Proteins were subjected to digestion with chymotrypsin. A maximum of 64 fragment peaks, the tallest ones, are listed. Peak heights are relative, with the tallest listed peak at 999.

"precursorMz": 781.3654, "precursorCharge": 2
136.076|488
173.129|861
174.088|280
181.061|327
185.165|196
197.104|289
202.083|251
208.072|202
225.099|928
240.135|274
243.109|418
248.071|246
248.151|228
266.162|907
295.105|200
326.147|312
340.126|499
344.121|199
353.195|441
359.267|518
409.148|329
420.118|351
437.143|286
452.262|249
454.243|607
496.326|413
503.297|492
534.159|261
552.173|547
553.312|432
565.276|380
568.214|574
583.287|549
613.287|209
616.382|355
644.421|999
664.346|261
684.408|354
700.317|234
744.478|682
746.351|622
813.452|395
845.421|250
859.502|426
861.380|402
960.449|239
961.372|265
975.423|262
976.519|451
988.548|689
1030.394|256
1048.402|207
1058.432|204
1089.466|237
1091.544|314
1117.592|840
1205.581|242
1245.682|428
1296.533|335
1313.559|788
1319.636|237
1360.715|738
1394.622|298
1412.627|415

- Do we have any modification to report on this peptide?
  No, none.

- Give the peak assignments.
  Y immonium	136.08
b2-H2O	225.10
b2	243.11
internal-TSH	326.15
b3-NH3	340.13
internal-NND	344.12
internal-SHK	353.20
y3	359.27
internal-SHKV	452.26
internal-TSHK	454.24
y4	496.33
b5-H2O	568.21
y6	684.41
y7	813.45
b8-H2O	961.37
y8	976.52
b9-H2O	1048.40
y9	1091.54
y10	1205.58
b11-H2O	1313.56
y11	1319.64
b12-H2O	1412.63

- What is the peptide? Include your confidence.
  QNNNDYETSHKVL (0.99)

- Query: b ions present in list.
  b2.

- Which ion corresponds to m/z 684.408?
  The signal at m/z 684.408 corresponds to y6, namely the last 6 residues (TSHKVL), charge 1+.

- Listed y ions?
  y3, y4, y6, y7, y8, y9, y10 and y11.

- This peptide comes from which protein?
  Vitelline membrane outer layer protein 1 (CELE_Y57G11A.2, G5EBG1), residues 218 to 230.